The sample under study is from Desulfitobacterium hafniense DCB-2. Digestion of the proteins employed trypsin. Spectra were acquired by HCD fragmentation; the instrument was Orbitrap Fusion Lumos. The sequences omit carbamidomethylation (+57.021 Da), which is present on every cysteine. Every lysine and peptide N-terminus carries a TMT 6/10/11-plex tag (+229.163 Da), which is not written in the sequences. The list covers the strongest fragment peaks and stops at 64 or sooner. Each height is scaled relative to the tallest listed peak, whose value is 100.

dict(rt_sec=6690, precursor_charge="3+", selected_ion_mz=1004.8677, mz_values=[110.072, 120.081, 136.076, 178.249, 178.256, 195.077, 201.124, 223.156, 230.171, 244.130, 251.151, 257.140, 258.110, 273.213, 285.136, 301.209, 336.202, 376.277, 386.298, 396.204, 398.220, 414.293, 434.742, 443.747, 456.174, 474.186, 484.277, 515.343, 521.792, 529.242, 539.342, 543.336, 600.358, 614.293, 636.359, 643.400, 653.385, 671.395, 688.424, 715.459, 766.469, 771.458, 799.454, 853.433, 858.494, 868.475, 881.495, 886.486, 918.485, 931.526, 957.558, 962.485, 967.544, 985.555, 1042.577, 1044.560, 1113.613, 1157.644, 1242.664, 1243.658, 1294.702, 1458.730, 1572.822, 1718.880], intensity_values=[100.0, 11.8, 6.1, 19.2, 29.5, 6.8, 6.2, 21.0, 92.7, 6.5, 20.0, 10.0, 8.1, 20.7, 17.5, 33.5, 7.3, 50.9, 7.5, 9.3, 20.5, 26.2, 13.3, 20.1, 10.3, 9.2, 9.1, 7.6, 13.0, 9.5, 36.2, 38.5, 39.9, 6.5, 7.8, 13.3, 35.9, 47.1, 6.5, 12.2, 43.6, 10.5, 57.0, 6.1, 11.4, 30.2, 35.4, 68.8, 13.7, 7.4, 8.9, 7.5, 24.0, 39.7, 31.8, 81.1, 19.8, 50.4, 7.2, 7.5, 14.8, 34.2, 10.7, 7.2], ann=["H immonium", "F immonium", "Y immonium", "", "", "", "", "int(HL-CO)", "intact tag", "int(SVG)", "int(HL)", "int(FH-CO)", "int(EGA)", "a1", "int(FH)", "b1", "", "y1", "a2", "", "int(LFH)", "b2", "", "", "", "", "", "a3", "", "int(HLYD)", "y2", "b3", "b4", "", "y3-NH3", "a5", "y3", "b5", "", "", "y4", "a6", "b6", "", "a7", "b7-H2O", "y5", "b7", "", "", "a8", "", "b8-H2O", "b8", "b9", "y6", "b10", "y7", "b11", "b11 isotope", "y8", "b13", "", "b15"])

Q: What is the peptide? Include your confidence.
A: ALEGAQSVGAETDLFHLYDLNYK
How sure: 99%
Alternative assignments: -